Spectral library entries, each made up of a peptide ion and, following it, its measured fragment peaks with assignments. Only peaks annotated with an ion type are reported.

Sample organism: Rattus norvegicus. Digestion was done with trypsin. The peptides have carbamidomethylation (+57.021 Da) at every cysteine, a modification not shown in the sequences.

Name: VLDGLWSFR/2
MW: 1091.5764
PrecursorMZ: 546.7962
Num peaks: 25
120.081 110 imm(F)
158.092 93 y1-NH3
159.092 473 imm(W)
175.119 267 y1
185.165 999 a2
201.123 55 int. LD-CO
207.113 61 int. SF-CO
213.160 215 b2
229.118 83 int. LD
235.108 90 int. SF
274.118 34 int. WS
286.140 225 int. LDG
305.160 105 y2-NH3
322.188 67 y2
392.193 88 y3-NH3
409.219 161 y3
444.224 29 int. GLWS
578.271 88 y4-NH3
595.298 345 y4
708.381 58 y5
765.403 707 y6
862.419 46 y7-H2O
863.407 51 y7-NH3
880.430 816 y7
993.511 190 y8
Chance of being right: 99%